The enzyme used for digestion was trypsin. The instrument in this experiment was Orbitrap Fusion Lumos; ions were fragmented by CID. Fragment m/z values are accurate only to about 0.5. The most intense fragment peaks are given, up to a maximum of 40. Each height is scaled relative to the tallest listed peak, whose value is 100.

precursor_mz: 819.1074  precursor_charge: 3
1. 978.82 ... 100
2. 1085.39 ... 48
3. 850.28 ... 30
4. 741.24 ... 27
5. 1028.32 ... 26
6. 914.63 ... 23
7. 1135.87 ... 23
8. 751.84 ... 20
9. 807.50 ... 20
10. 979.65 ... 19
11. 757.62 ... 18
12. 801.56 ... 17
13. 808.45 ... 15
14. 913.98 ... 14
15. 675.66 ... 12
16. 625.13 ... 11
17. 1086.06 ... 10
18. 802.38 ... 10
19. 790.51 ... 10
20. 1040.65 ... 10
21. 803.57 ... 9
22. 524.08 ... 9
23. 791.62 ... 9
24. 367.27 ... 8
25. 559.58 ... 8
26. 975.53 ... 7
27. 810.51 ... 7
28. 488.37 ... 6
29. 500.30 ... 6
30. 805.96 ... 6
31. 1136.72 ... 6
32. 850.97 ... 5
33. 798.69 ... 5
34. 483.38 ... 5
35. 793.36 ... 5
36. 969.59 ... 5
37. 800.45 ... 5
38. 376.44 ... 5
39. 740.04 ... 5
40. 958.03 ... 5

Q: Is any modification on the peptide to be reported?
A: Yes. Present: a TMT 6/10/11-plex tag on K17 and a TMT 6/10/11-plex tag on K18.

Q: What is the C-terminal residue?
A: Lysine (K)

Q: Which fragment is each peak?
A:
- 367.27: y2++
- 376.44: y1+
- 500.30: b5+
- 524.08: y5++
- 559.58: y6++
- 625.13: y7++
- 675.66: y8++
- 741.24: y9++ or b14++
- 757.62: y16+++ or b7+
- 800.45: a8+
- 810.51: b8-H2O+
- 850.28: y11++
- 913.98: y12++
- 969.59: y13-H2O++
- 978.82: y13++
- 1028.32: y14++
- 1040.65: b17++
- 1085.39: y15++
- 1135.87: y16++

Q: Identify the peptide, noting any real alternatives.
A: NATNVEQAFMTMAAEIK[+229.1629]K[+229.1629] (high)